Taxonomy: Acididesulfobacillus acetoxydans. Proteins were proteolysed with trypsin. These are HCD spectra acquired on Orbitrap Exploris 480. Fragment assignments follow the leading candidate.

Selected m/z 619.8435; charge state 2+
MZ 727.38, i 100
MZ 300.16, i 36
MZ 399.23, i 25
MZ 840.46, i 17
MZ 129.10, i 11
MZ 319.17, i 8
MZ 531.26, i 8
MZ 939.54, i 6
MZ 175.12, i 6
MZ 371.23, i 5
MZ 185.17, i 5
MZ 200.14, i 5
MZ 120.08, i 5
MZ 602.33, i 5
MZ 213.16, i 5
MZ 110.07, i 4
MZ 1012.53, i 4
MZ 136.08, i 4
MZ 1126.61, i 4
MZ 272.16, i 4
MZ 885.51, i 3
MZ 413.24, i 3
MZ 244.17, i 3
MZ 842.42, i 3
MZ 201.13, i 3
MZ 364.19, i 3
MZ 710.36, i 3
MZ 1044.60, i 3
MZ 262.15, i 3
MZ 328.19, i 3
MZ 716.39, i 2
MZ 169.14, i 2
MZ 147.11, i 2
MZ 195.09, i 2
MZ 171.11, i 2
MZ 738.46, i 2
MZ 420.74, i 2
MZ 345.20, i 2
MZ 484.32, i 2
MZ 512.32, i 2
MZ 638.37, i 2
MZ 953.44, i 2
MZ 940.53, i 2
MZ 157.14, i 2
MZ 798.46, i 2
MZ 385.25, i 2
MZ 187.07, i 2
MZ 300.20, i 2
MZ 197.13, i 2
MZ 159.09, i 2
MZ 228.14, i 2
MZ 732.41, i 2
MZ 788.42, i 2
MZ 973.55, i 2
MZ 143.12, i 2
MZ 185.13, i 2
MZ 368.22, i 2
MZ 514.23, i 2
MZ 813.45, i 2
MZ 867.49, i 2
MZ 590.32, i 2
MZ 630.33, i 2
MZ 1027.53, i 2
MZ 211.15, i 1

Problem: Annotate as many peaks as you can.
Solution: 727.38: y7, 300.16: b3, 399.23: b4, 840.46: y8, 319.17: y3, 531.26: y5, 939.54: y9, 175.12: y1, 371.23: a4, 185.17: internal IV-CO, 213.16: internal IV, 272.16: a3, 364.19: y7 2+, 710.36: y7-NH3, 328.19: internal DIV, 169.14: internal PV-CO, 420.74: y8 2+, 512.32: b5, 187.07: b2, 197.13: internal PV, 514.23: y5-NH3, 630.33: y6, 211.15: internal IP

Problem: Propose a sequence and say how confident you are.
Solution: ADIVIPVPDSGR
Reliability: 0.99

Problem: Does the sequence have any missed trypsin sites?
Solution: No missed cleavages.

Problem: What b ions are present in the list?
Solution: b2, b3, b4 and b5.